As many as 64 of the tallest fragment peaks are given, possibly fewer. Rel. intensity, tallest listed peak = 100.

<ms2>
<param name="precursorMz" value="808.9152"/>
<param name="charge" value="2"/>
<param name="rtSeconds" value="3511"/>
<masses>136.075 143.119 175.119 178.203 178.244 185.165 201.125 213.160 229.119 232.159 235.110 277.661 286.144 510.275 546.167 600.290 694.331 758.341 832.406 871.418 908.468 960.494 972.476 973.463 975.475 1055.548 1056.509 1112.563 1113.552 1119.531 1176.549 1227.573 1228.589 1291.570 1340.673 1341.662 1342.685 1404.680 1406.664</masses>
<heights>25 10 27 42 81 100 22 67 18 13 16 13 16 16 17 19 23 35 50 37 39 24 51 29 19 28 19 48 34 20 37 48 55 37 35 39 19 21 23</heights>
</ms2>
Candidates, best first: {"LVIDGFTITM(ox)FGMR": "65%", "LVIDGFTITMFGM(ox)R": "35%"}
Measured neutral mass: 1615.816 Da
Marked peaks (best match): {"y1": 175.119, "a2": 185.165, "b2": 213.160, "y12-17^2+": 694.331, "y6": 758.341, "y7": 871.418, "y8-64": 908.468, "y8": 972.476, "y10-64": 1112.563, "y9": 1119.531, "y10": 1176.549, "y11": 1291.570, "y12-64": 1340.673, "y12": 1404.680}

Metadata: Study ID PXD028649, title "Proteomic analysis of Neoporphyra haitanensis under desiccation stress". The sample derives from Pyropia haitanensis. The sample: material: thalli; treatment: desiccation to 5% relative water content. The sample was digested using trypsin. Mass spectrometer: Orbitrap Fusion Lumos. Fragmentation method: HCD.